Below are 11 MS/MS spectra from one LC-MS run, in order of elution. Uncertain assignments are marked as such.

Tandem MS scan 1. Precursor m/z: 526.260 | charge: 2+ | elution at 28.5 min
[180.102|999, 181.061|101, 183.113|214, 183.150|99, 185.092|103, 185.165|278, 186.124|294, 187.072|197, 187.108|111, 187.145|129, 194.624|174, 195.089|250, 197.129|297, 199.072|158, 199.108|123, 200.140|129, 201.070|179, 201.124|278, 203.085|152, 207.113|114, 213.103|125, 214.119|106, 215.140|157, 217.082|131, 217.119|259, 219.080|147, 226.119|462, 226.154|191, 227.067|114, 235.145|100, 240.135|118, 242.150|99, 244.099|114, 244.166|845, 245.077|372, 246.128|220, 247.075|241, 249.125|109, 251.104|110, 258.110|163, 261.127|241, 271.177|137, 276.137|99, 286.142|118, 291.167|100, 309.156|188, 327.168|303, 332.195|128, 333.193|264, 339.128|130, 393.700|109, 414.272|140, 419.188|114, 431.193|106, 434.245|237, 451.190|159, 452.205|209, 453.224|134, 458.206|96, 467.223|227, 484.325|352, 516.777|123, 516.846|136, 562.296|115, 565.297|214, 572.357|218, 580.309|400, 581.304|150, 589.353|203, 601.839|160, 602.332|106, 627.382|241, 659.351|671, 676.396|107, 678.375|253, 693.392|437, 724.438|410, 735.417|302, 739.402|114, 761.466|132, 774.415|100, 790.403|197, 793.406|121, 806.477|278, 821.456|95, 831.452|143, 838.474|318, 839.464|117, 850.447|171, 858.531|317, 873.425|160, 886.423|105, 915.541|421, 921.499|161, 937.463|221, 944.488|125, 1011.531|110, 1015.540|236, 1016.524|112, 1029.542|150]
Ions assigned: a2 219.080; y2-H2O 226.154; y2 244.166; b2 247.075; y4 414.272; y6 676.396
Plausible peptides:
- MDEYVGLPK, tentative
- IM(+15.99)MPQTWK picked at isotope +1, doubtful
Measured neutral mass: 1050.505 Da

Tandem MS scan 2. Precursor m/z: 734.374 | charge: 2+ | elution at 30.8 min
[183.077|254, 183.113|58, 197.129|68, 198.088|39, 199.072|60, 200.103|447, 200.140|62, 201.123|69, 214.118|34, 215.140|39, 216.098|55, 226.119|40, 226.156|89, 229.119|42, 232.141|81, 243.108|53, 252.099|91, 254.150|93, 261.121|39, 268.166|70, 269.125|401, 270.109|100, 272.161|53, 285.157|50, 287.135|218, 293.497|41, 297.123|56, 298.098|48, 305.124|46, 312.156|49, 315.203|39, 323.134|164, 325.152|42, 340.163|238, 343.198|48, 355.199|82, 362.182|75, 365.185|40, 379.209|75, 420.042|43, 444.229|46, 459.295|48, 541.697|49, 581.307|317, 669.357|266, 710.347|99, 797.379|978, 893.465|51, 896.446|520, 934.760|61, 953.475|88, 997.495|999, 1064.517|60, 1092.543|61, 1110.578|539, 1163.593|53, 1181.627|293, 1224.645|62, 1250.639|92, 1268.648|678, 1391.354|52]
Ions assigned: b2-NH3 183.077; internal-TV-H2O 183.113; internal-LT-H2O 197.129; internal-QS-H2O 198.088; b2 200.103; internal-TV 201.123; internal-LT 215.140; internal-QS 216.098; y2 232.141; internal-SAL-H2O 254.150; b3-H2O 269.125; b3-NH3 270.109; internal-SAL 272.161; b3 287.135; b4-H2O 340.163; y3-NH3 362.182; y3 379.209; y5 581.307; y6 710.347; y7 797.379; y8 896.446; y9 997.495; y10 1110.578; y11 1181.627; y12-H2O 1250.639; y12 1268.648
Plausible peptides:
- AQSALTVSETTFGR, confident
Mods: none
Matched intensity: 76%
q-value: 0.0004
Measured neutral mass: 1466.733 Da
Peptide ends: one end was not made by the enzyme

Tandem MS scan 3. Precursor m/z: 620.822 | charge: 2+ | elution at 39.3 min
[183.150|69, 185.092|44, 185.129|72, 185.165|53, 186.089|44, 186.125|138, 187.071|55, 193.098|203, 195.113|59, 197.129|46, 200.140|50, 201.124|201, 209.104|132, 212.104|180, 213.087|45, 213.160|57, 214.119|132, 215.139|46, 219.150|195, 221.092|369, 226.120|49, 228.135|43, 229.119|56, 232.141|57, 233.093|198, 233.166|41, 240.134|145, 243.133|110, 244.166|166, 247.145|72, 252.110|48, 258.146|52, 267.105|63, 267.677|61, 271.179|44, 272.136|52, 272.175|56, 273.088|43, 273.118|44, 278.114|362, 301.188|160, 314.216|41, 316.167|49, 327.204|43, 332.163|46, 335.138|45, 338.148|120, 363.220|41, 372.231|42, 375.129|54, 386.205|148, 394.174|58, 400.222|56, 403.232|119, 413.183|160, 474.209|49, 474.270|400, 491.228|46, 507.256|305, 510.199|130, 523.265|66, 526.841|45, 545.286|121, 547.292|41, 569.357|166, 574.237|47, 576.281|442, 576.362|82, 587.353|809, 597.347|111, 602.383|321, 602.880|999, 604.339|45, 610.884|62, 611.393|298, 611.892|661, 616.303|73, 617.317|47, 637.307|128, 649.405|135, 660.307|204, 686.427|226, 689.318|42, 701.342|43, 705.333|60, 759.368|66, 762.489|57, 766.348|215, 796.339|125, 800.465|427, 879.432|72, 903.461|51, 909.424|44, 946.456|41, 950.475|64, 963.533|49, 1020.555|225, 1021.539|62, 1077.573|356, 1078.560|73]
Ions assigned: a2 193.098; b2 221.092; y2-H2O 272.136; y2-NH3 273.118; b3 278.114; internal-NVI 327.204; internal-GYN 335.138; y3-NH3 386.205; y3 403.232; y4 474.270; y5 587.353; y6 686.427; y7 800.465; y8 963.533; y9 1020.555; y10 1077.573
Plausible peptides:
- YGGYNVIALDR, confident
Mods: none
Matched intensity: 29%
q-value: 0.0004
Measured neutral mass: 1239.629 Da
Peptide ends: one end was not made by the enzyme

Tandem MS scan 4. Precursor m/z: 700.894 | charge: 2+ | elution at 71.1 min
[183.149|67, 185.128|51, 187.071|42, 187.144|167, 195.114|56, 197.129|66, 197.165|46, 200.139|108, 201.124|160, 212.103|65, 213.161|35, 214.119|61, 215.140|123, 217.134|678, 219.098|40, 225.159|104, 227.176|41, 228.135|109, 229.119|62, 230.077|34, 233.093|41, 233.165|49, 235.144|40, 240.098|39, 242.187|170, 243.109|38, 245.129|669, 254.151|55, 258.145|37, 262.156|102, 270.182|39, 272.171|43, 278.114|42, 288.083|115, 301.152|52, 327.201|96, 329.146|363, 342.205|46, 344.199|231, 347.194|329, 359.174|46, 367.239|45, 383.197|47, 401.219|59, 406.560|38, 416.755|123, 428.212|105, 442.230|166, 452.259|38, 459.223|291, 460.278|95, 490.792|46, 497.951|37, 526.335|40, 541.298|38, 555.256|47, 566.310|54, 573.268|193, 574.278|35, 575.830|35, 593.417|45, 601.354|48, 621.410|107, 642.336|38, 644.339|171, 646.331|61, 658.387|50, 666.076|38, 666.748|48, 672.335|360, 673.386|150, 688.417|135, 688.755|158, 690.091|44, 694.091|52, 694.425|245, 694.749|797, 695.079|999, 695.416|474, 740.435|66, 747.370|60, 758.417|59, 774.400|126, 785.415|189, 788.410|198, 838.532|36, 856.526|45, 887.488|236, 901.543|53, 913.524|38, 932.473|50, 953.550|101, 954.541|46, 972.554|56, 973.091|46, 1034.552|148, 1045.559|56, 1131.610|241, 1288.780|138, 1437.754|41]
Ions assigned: y2 219.098; a3 242.187; b3 270.182; y3 347.194; b4 367.239; y4 460.278; y11^2 566.310; y7 673.386; b8 785.415; y8 788.410; y9 887.488; y10 1034.552; y11 1131.610
Plausible peptides:
- IGVPFVDGGVIKAE, confident
Mods: none
Matched intensity: 16%
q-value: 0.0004
Measured neutral mass: 1399.773 Da
Peptide ends: one end was not made by the enzyme

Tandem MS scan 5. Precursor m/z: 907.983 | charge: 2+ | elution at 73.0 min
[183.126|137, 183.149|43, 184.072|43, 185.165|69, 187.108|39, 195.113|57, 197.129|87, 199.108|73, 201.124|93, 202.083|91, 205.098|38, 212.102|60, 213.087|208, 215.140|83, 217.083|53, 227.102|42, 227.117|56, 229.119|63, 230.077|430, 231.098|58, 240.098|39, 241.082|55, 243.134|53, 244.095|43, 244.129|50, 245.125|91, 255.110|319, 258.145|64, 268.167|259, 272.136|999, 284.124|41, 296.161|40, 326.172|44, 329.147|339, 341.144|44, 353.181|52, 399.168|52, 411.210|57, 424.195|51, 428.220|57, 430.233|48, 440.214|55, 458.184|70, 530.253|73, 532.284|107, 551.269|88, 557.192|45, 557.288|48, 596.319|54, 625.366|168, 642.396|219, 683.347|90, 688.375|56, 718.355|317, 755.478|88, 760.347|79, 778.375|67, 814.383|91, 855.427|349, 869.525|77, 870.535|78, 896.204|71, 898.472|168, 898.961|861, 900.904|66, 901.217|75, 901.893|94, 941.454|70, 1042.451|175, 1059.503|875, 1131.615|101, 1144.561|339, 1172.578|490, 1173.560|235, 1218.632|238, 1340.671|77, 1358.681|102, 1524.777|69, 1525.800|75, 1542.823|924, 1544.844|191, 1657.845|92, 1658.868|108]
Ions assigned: internal-NS-H2O 184.072; internal-LS 201.124; internal-NS 202.083; internal-DP 213.087; y2-NH3 245.125; b2-NH3 255.110; internal-PAV 268.167; b2 272.136; internal-DPL 326.172; internal-DPLN 440.214; y10-H2O^2 557.288; b5 596.319; y6-NH3 625.366; y6 642.396; b6 683.347; y7 755.478; b7 814.383; y8 869.525; y8 iso1 870.535; p-H2O^2 898.472; p-NH3^2 898.961; b9-NH3 1042.451; y10 1131.615; a10 1144.561; b10 1172.578; y11 1218.632; b12 1340.671; y14-H2O 1524.777; y14-NH3 1525.800; y14 1542.823; y15 1657.845
Plausible peptides:
- RDPLNSMMNIPAVLSR picked at isotope +1, fairly confident
Mods: none
Matched intensity: 55%
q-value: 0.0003
Measured neutral mass: 1813.951 Da (M+1 peak)

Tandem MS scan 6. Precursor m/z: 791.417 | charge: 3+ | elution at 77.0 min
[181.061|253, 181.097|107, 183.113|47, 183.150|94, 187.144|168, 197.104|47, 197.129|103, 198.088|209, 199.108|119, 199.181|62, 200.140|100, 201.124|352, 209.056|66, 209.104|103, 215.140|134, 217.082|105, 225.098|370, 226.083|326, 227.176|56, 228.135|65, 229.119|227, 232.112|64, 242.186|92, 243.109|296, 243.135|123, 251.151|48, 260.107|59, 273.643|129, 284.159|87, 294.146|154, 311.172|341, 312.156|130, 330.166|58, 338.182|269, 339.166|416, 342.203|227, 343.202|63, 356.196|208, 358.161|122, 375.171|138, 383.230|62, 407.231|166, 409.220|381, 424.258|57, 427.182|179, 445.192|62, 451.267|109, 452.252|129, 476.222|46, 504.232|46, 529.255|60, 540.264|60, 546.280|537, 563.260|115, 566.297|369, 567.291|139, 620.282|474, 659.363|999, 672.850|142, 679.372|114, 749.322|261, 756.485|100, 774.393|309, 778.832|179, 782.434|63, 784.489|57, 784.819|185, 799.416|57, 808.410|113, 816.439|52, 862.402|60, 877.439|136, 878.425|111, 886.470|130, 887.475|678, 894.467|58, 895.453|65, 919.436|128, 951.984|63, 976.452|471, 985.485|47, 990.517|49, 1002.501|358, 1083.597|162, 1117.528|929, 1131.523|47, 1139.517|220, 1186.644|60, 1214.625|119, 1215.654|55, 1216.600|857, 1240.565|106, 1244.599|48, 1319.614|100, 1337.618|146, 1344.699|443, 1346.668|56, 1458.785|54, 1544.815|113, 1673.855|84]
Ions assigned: internal-SL-H2O 183.113; internal-LL-CO 199.181; internal-NL-CO 200.140; internal-SL 201.124; internal-HA 209.104; internal-IE-CO 215.140; internal-ES 217.082; b2-H2O 225.098; b2-NH3 226.083; internal-LL 227.176; internal-NL 228.135; internal-LD 229.119; internal-LK 242.186; b2 243.109; internal-IE 243.135; internal-IH 251.151; y4^2 273.643; internal-IES-H2O 312.156; internal-IES 330.166; y2 338.182; b3-NH3 339.166; internal-LLD 342.203; b3 356.196; internal-DIE 358.161; y3 409.220; internal-DIES 445.192; b4-H2O 451.267; b4-NH3 452.252; y4-NH3 529.255; y4 546.280; b5-H2O 566.297; y5 659.363; y11^2 672.850; b6-H2O 679.372; y6 774.393; y7 887.475; b8-H2O 895.453; y8 1002.501; y9 1117.528; y10 1216.600; y11 1344.699; y13 1544.815; y14 1673.855
Plausible peptides:
- QNLLDIESLKVDDLDIHAYR picked at isotope +2, confident
Mods: none
Matched intensity: 61%
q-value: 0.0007
Measured neutral mass: 2371.229 Da (M+2 peak)

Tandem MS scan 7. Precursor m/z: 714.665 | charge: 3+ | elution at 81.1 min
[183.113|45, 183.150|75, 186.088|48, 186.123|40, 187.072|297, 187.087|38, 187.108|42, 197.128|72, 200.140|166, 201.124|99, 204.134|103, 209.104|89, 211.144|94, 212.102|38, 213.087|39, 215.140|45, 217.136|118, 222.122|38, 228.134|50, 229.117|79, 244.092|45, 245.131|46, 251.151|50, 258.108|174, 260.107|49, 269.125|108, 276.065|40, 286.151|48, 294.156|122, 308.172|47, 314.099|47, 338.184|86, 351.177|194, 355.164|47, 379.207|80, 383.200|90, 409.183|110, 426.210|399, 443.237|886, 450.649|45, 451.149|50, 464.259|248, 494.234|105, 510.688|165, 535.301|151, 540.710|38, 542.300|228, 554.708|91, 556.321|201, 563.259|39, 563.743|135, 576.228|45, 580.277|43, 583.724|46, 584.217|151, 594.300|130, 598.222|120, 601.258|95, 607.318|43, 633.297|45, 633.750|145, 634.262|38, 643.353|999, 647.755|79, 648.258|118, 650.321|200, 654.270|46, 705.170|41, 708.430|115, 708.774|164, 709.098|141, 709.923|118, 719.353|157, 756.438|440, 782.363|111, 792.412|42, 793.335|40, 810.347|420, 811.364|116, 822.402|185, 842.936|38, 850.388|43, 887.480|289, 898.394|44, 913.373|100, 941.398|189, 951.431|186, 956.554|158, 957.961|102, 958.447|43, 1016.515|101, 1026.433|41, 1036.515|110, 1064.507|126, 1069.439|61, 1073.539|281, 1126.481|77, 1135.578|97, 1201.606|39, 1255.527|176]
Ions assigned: internal-IS-H2O 183.113; internal-LP-CO 183.150; internal-QG 186.088; internal-AD 187.072; internal-IS 201.124; internal-LP 211.144; internal-MI-CO 217.136; y4^2 222.122; internal-MI 245.131; internal-MQ 260.107; internal-PGN 269.125; internal-DC(+57.02) 276.065; b2 294.156; internal-HGL 308.172; b3 351.177; internal-HGLA 379.207; y4-NH3 426.210; y4 443.237; b4 464.259; b5 535.301; y5 556.321; b10^2 563.743; y6 643.353; b6 650.321; y7 756.438; a7 782.363; b7 810.347; b15^2 850.388; y8 887.480; b8 941.398; y9 1016.515; y10 1073.539; b10 1126.481; y11 1201.606; b11 1255.527
Plausible peptides:
- (+43.01)-IHGLADC(+57.02)MQGEMISLPGNR, fairly confident
Mods: carbamylation on the N-terminus and carbamidomethylation on C7
Matched intensity: 55%
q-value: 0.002
Measured neutral mass: 2140.973 Da

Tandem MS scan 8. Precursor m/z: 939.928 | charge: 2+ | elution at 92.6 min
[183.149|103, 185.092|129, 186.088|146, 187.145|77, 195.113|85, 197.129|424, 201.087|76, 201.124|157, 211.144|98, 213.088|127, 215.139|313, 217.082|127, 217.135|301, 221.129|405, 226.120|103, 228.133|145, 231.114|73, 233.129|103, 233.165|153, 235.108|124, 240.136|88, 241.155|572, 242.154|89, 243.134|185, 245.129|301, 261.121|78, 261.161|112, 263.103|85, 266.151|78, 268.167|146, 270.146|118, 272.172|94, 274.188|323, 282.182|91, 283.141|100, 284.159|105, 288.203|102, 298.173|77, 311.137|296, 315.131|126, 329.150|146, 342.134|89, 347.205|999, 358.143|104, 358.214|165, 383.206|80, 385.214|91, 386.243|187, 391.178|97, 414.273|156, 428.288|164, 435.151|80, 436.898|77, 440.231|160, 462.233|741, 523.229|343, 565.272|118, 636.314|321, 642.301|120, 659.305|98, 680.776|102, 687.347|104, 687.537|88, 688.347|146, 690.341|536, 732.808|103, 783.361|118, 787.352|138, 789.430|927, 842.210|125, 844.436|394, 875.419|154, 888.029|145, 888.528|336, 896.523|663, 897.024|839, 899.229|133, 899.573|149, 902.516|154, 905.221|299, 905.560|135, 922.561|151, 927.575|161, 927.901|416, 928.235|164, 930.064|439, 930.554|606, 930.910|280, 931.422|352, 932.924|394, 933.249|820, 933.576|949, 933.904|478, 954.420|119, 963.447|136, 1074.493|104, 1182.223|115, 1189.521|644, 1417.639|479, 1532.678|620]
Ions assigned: nothing assigned
Plausible peptides: no confident match
Measured neutral mass: 1877.841 Da

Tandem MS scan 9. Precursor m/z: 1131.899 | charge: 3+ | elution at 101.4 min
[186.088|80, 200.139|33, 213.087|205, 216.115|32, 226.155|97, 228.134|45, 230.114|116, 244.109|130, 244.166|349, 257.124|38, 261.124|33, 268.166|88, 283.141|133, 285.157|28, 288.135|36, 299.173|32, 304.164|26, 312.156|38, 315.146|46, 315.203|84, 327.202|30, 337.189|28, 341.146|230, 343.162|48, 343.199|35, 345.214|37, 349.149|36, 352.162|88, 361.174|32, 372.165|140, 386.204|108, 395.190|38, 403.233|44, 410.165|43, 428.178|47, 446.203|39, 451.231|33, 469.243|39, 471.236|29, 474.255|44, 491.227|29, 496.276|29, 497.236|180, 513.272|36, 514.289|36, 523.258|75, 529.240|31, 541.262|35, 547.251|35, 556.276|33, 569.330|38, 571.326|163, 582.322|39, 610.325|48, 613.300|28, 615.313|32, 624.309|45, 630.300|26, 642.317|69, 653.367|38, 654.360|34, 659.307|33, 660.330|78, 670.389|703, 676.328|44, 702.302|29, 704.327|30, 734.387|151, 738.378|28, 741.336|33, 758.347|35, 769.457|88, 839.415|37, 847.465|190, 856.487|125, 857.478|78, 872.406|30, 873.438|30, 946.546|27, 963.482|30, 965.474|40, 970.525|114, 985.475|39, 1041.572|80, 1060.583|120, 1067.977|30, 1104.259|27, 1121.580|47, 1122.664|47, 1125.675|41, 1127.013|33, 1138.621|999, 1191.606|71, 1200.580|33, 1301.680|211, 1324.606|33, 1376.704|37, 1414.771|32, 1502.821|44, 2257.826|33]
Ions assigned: y2-H2O 226.155; y2 244.166; b2 288.135; y3 315.203; y5 514.289; b5-H2O 529.240; b5 547.251; y6 571.326; b6-H2O 642.317; b6 660.330; y7 734.387; y8 847.465; y9 946.546; y10 1060.583; y11 1191.606; y13 1376.704
Plausible peptides:
- WTSTAIITQPDVGQIAGYN(+0.98)NAMNVIYGQAAPK, tentative
- WTSTAIITQ(+0.98)PDVGQIAGYNNAMNVIYGQAAPK, doubtful
- WTSTAIITQPDVGQ(+0.98)IAGYNNAMNVIYGQAAPK, doubtful
- WTSTAIITQPDVGQIAGYNNAMNVIYGQAAPK picked at isotope +1, doubtful
Measured neutral mass: 3392.675 Da

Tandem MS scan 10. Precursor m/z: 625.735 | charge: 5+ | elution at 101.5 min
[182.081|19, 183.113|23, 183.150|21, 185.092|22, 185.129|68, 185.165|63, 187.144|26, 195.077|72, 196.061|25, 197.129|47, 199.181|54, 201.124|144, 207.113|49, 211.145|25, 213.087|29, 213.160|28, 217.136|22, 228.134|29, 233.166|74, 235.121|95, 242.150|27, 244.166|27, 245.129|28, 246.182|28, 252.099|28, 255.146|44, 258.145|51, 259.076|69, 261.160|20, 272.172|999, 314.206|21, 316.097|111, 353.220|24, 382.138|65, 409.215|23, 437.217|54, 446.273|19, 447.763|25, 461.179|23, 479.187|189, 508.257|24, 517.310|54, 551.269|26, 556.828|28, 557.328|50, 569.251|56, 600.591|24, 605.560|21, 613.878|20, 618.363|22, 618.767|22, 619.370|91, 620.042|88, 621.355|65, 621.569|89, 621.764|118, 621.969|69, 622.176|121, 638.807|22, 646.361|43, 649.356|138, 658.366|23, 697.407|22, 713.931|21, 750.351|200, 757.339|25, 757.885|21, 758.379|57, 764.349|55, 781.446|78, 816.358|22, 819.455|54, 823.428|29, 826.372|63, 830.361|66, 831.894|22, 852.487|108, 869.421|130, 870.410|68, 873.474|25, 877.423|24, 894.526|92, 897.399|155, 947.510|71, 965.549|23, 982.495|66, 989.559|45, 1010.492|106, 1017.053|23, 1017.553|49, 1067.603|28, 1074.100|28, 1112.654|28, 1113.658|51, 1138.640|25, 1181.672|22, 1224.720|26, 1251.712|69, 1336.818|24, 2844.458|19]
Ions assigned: b2-H2O 183.113; b2 201.124; y2-NH3 255.146; y2 272.172; b3 314.206; internal-HED 382.138; internal-PHED 479.187; y6 750.351; b16-NH3^2 823.428; b7 826.372; b8 897.399; a9 982.495; b9 1010.492
Plausible peptides:
- TVINFDNAIIAAGSRPIELPFIPHEDPR with a sodium ion in place of a proton (+21.982 Da) (unlocalised), tentative
Measured neutral mass: 3123.639 Da

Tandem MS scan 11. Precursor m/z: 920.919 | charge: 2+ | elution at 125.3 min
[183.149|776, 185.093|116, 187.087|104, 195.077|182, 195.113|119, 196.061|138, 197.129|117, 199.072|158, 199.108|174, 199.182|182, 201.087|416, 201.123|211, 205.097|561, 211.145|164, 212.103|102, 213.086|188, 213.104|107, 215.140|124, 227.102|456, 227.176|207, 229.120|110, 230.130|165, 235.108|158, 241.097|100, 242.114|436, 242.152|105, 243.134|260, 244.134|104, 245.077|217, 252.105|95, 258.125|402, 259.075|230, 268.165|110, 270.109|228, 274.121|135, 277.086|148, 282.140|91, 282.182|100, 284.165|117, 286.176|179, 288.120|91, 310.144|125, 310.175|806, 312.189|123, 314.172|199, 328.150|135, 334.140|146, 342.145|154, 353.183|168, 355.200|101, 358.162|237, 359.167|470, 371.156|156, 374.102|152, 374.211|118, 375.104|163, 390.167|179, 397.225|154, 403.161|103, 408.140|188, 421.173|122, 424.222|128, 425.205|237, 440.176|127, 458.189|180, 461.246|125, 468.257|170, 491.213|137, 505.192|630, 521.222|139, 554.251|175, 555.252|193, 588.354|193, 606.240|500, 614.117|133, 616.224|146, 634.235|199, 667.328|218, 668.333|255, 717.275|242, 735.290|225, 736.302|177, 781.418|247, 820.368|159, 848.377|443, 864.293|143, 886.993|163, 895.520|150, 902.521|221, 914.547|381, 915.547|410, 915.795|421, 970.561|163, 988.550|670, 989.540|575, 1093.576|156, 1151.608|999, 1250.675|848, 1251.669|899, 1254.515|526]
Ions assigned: b2 199.108; b3 328.150; y3-H2O 359.167; b4 491.213; b5 606.240; b6-H2O 717.275; b6 735.290; b11 1254.515
Plausible peptides:
- TPEYDELFSGDPIWAT, leaning
Measured neutral mass: 1839.823 Da

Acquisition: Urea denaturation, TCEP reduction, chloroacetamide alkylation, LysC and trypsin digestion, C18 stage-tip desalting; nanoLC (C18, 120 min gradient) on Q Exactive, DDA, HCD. Sample details: organism: Escherichia coli prey with Bdellovibrio bacteriovorus predator; strain: B. bacteriovorus HD100 Δbd0875 on E. coli S17-1; material: empty bdelloplasts enriched by Percoll gradient; genotype: predator deletion of bd0875 (MIDAS adhesin). Enzyme: trypsin. Recorded with HCD fragmentation (instrument: Q Exactive).